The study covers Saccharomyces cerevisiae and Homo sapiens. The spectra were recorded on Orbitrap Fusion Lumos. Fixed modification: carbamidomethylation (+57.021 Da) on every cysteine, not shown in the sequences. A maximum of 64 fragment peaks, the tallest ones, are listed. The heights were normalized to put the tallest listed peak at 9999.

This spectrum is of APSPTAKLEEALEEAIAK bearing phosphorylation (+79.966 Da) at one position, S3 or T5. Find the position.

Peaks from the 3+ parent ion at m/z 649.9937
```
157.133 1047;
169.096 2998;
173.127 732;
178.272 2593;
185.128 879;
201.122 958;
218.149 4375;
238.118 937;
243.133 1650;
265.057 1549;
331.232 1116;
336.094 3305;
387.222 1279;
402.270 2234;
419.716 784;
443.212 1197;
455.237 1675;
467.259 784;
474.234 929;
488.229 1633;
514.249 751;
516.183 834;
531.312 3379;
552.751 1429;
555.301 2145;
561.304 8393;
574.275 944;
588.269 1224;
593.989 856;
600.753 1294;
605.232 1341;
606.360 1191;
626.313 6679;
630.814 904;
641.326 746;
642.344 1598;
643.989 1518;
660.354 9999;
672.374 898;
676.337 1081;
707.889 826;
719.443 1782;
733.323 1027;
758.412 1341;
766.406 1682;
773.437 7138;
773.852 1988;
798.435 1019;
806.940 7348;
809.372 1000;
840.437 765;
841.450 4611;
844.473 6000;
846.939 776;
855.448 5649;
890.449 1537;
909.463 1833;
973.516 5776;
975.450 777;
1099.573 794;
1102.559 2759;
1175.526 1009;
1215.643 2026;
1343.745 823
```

Compatible with b3 at 336.094, y14 2+ at 758.412 and y15 2+ at 806.940: S3. Not compatible: T5. It is on S3, making the peptide APS(+79.97)PTAKLEEALEEAIAK.

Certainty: confident, 99%
Identified fragments: 157.13 -> internal AL-CO | 169.10 -> b2 | 185.13 -> internal AL | 201.12 -> y2-NH3 | 218.15 -> y2 | 238.12 -> b3-H3PO4 | 243.13 -> internal LE | 265.06 -> internal PS(+79.97) | 331.23 -> y3 | 336.09 -> b3 | 387.22 -> y7 2+ | 402.27 -> y4 | 443.21 -> internal LEEA | 488.23 -> b9 2+ | 516.18 -> b5-H2O | 531.31 -> y5 | 552.75 -> b10 2+ | 588.27 -> b11 2+ | 605.23 -> b6 | 626.31 -> y17 3+ | 642.34 -> y6-H2O | 643.99 -> precursor-H2O 3+ | 660.35 -> y6 | 672.37 -> y12 2+ | 707.89 -> y13 2+ | 733.32 -> b7 | 758.41 -> y14 2+ | 773.44 -> y7 | 773.85 -> b14 2+ | 806.94 -> y15 2+ | 809.37 -> b15 2+ | 841.45 -> y16-H3PO4 2+ | 844.47 -> y8 | 973.52 -> y9 | 975.45 -> b9 | 1102.56 -> y10 | 1175.53 -> b11 | 1215.64 -> y11 | 1343.75 -> y12